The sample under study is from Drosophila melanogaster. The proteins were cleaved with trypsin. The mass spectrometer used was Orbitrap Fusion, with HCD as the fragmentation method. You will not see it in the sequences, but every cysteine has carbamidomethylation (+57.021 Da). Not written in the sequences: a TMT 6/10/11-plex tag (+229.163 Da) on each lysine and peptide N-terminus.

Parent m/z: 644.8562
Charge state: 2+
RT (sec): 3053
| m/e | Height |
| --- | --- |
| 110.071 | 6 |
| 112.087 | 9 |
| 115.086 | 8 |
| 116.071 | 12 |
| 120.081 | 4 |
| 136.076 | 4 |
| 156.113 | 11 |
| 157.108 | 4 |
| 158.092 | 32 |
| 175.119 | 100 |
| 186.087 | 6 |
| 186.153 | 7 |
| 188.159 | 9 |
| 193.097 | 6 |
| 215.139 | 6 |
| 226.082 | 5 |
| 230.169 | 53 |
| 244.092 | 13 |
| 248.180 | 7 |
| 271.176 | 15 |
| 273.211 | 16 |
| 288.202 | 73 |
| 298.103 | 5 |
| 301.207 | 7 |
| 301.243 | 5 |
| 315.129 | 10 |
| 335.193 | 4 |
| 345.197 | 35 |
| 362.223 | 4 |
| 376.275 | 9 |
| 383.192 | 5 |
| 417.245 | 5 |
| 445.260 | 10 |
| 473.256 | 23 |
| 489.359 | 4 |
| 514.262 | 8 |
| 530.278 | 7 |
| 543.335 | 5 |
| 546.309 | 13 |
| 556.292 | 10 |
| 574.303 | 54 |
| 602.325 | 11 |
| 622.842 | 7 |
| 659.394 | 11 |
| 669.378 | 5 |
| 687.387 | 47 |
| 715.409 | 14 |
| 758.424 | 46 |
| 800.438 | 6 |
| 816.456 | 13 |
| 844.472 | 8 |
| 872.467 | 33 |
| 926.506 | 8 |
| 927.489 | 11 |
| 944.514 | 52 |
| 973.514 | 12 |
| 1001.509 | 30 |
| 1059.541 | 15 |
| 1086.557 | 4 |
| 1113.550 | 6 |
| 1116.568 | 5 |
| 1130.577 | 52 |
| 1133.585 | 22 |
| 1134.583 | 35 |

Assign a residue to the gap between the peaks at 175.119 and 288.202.
They sit 113.083 apart, and that matches leucine or isoleucine (L/I) (residue mass 113.084).

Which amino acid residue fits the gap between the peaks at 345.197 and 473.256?
Spacing 128.059 -> glutamine (Q), residue mass 128.059.

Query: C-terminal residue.
Arginine (R)

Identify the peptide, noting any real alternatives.
DQTLANELR
Conf.: 0.99

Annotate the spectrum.
y1 (175.119), y2 (288.202), b3 (574.303), tag ion (230.169), y8 (944.514), b4 (687.387), b5 (758.424), b1 (345.197), b6 (872.467), y1-NH3 (158.092), b7 (1001.509), b2 (473.256), y2-NH3 (271.176), y6 (715.409), internal NE (244.092), a3 (546.309), y7 (816.456), a7 (973.514), a4 (659.394), y8-NH3 (927.489), y5 (602.325), b3-H2O (556.292), a2 (445.260), internal ANE (315.129), immonium R-NH3 (112.087), y4-NH3 (514.262), y8-H2O (926.506), a6 (844.472), internal AN (186.087), internal TL (215.139), y3 (417.245), b4-H2O (669.378), internal NE-H2O (226.082), y1-H2O (157.108)

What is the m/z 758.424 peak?
Peak at m/z 758.424, assigned b5: the first 5 residues (DQTLA), charge 1+.

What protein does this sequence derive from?
Alpha-actinin, sarcomeric (Actn, P18091), residues 647 to 655.

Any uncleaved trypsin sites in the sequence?
Zero missed sites.

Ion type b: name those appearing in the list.
b1, b2, b3, b4, b5, b6 and b7.